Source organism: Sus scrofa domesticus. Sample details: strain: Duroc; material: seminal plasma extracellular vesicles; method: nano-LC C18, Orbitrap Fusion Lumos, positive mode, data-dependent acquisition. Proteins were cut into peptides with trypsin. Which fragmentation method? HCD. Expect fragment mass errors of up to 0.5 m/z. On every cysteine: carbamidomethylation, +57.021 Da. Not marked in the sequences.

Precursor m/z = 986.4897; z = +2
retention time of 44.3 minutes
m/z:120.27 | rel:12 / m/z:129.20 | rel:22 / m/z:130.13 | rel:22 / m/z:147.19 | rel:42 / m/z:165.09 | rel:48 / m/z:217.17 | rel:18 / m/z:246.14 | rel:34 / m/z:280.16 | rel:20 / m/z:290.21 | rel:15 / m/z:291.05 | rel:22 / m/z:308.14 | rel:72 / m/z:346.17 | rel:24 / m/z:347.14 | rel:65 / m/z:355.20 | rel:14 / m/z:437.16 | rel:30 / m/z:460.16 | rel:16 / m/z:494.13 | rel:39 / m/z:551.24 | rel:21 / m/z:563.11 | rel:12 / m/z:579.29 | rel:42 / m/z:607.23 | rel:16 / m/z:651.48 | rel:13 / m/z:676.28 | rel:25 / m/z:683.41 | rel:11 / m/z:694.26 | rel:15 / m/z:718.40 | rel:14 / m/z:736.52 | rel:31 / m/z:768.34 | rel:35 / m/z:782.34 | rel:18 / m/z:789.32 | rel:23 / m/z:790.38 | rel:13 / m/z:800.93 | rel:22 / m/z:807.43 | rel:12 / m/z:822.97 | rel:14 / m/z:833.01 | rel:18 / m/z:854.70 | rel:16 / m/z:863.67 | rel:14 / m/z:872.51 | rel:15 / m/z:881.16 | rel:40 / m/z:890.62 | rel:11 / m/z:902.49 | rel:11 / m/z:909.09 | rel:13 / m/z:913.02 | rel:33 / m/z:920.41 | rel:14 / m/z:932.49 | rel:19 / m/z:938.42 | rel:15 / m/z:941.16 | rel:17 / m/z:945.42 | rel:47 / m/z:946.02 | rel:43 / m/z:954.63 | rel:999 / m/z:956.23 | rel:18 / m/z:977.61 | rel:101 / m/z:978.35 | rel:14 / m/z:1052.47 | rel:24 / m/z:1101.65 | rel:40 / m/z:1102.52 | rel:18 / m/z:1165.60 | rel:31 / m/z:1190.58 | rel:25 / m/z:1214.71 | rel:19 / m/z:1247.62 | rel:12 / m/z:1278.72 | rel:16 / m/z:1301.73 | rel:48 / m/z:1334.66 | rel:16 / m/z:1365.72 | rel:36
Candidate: FCEGLSILNRGSSGM[Oxidation]TVK
Estimated probability: 0.99
PTMs: oxidation on M15 | Monoisotopic mass: 1970.9554 Da | Precursor error: +4.8 ppm | Share of listed intensity explained: 31% | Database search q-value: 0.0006 | Observed mass: 1970.965 Da
Assigned peaks: {"147.19": "y1", "246.14": "y2", "347.14": "y3", "551.24": "y5", "782.34": "y8", "1052.47": "y10", "1165.60": "y11", "1365.72": "y13", "768.34": "y15^2", "913.02": "y17^2", "308.14": "b2", "437.16": "b3", "494.13": "b4", "1190.58": "b10", "1247.62": "b11", "1334.66": "b12", "129.20": "y1-18", "291.05": "b2-17", "676.28": "b6-18", "789.32": "b7-18", "280.16": "a2", "579.29": "a5", "977.61": "precursor-18^2", "790.38": "b7-18 isotope"}